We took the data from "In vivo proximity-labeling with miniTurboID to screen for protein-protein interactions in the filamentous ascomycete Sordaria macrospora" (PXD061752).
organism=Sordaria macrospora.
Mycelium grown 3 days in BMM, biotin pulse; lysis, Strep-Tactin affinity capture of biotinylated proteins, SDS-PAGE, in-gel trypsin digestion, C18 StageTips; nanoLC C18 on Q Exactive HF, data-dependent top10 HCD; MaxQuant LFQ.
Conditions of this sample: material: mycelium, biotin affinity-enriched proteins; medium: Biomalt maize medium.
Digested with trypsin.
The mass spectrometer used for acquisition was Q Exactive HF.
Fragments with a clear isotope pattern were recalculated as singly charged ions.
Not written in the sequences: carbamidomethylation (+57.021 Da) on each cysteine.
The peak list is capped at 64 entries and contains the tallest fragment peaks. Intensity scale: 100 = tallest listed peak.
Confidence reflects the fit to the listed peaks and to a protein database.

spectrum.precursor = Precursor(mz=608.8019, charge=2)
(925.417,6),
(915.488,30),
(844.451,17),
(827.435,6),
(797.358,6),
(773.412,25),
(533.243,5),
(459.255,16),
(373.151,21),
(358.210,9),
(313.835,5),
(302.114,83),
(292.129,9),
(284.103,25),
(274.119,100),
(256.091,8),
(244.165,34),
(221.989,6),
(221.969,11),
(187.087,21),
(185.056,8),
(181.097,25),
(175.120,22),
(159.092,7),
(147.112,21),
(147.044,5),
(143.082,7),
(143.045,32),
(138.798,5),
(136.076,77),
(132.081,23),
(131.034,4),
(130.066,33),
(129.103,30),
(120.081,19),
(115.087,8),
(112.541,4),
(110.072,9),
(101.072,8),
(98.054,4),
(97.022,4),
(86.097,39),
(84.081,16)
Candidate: DWAANTVTNPK
Probability: 0.99
Mods: none
Molecular formula: C53H81N15O18
Calculated mass: 1215.5884 Da
Precursor mass error: +0.7 ppm
Explained intensity: 53%
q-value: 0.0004
Precursor neutral mass: 1215.589 Da
Specificity: one end was not made by the enzyme
Marked peaks:
- 84.081: imm K-NH3
- 115.087: int AA-CO
- 129.103: y1-H2O+
- 143.082: int AA
- 147.112: y1+
- 159.092: imm W
- 244.165: y2+
- 274.119: a2+
- 284.103: b2-H2O+
- 302.114: b2+
- 358.210: y3+
- 373.151: b3+
- 459.255: y4+
- 773.412: y7+
- 844.451: y8+
- 915.488: y9+